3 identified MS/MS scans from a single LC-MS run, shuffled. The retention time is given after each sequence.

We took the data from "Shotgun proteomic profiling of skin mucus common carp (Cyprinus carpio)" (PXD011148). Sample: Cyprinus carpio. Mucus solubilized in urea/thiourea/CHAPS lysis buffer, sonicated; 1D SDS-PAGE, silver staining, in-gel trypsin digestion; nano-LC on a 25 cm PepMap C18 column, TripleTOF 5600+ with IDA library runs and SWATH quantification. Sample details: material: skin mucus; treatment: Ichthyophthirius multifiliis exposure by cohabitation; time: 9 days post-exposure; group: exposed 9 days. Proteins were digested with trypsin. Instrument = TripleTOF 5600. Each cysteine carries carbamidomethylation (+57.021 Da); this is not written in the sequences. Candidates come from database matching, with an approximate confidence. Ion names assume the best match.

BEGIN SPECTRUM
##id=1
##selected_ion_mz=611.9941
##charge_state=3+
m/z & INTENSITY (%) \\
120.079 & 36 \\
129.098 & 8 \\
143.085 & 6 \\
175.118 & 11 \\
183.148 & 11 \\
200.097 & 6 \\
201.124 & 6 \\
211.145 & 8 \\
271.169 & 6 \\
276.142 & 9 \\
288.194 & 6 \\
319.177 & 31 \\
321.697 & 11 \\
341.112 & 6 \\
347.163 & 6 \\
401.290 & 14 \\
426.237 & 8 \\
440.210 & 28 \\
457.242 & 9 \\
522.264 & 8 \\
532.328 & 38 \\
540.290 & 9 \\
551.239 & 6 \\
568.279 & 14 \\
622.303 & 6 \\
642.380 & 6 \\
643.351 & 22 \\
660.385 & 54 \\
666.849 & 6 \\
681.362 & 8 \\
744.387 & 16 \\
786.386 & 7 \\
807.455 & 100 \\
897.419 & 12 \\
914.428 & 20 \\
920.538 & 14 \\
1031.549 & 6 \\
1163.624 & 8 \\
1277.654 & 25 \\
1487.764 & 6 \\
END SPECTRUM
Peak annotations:
mz,ion
175.12,y1
401.29,y3
532.33,y4
660.39,y5
807.46,y6
920.54,y7
1163.62,y9
1277.65,y10
786.39,b8
914.43,b9
643.35,y5-NH3
897.42,b9-NH3
183.15,internal PL-CO
211.15,internal PL
120.08,imm(F)
Proposed sequence: AAGFPLNDQLFQMIIR
Estimated confidence: 0.99
Alternatives: none
tR = 104.3 min

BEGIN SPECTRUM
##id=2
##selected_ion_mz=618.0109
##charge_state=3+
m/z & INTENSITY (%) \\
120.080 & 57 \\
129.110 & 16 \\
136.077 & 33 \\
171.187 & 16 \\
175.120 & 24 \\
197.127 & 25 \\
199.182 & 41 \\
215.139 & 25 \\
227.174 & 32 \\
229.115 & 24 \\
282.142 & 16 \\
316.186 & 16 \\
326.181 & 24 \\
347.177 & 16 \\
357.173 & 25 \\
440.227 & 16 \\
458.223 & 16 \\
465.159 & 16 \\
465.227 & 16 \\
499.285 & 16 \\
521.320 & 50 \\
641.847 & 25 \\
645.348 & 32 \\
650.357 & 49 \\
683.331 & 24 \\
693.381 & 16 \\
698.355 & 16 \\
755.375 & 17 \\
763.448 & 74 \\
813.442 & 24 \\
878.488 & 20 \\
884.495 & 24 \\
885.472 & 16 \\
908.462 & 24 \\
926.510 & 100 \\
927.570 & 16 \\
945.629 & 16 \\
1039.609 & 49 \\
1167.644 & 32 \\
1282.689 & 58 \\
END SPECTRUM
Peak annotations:
mz,ion
175.12,y1
521.32,y4
650.36,y5
763.45,y6
1039.61,y8
1167.64,y9
1282.69,y10
641.85,y10++
227.17,b2
813.44,b7
926.51,b8
199.18,a2
197.13,internal TI-H2O
215.14,internal TI
458.22,internal TIDQ
120.08,imm(F)
136.08,imm(Y)
Proposed sequence: LLETIDQLYLEFAKR
Estimated confidence: 0.99
Alternatives: none
tR = 92.4 min

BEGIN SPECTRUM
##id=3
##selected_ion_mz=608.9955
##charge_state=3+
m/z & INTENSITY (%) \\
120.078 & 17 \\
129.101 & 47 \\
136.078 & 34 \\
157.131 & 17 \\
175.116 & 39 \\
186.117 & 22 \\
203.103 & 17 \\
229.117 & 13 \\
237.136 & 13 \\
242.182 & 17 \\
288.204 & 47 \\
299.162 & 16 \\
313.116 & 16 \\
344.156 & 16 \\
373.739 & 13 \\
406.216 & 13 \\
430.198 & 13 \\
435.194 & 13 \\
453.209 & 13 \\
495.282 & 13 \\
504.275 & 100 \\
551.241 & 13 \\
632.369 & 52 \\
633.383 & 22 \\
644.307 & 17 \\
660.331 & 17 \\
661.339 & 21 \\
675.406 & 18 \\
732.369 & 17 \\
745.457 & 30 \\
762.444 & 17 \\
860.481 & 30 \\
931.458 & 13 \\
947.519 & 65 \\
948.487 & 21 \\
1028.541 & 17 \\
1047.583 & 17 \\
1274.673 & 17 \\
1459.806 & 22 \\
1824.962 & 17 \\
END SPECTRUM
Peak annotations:
mz,ion
175.12,y1
288.20,y2
504.28,y4
632.37,y5
745.46,y6
860.48,y7
947.52,y8
1274.67,y11
1459.81,y13
203.10,b2
1824.96,prec
229.12,internal DL
136.08,imm(Y)
Proposed sequence: TTYGKDLVSDLKSELR
Estimated confidence: 0.99
Alternatives: none
tR = 52.2 min